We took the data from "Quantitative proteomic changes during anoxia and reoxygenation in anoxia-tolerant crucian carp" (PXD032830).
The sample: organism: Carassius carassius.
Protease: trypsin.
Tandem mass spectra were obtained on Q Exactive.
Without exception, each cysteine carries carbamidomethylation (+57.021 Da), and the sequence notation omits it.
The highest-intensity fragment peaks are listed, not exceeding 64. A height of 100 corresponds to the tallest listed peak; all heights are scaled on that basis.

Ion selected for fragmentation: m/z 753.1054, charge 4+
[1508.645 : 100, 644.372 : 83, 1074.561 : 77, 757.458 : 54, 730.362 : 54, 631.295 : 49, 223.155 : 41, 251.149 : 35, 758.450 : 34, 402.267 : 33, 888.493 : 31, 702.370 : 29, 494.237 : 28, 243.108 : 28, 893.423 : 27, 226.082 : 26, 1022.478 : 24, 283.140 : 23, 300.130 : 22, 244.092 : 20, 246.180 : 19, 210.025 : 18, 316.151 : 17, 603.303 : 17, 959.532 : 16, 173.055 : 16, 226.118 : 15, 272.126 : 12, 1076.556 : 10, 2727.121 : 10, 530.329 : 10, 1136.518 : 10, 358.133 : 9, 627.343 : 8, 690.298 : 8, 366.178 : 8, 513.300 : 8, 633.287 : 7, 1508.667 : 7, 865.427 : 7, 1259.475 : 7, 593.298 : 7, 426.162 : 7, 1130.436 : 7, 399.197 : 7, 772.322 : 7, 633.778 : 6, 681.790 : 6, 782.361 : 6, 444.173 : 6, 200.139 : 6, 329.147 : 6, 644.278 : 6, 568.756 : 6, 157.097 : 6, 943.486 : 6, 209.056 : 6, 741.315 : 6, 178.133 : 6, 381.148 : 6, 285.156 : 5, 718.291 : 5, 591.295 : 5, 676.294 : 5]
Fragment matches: y2 +VK 246.180, y4 +GV 402.267, y5 +Q 530.329, y6 +N 644.372, y7 +I 757.458, y8 +M 888.493, y9 +A 959.532, y10 +D 1074.561, b2 +HI 251.149, b3 +D 366.178, b5 +GA 494.237, b6 +H 631.295, b6^2 316.151, b7 +V 730.362, b8 +Y 893.423, b9 +E 1022.478, b10 +N 1136.518, b10^2 568.756, b11^2 +E 633.287, b12^2 +N 690.298, b13 +E 1508.645, y5-NH3 513.300, y6-NH3 627.343, b12-NH3^2 681.790, a2 223.155, a6 603.303, a7 702.370, a8 865.427, int. VG 157.097, int. DG 173.055, int. EN-H2O 226.082, int. NQ 243.108, int. EN 244.092, int. VGD 272.126, int. QGV 285.156, int. NQG 300.130, int. VGDG 329.147, int. NEN 358.133, int. NQGV 399.197
Top hit: HIDGAHVYENENEVGDGVDAMINQGVVK - 99%
PTMs: none; Chemical formula: C127H197N37O46S; Theoretical neutral mass: 3008.3934 Da; Precursor error: -0.3 ppm; Intensity explained: 81%; Bonds covered: 19 of 27; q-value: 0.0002; Observed mass: 3008.392 Da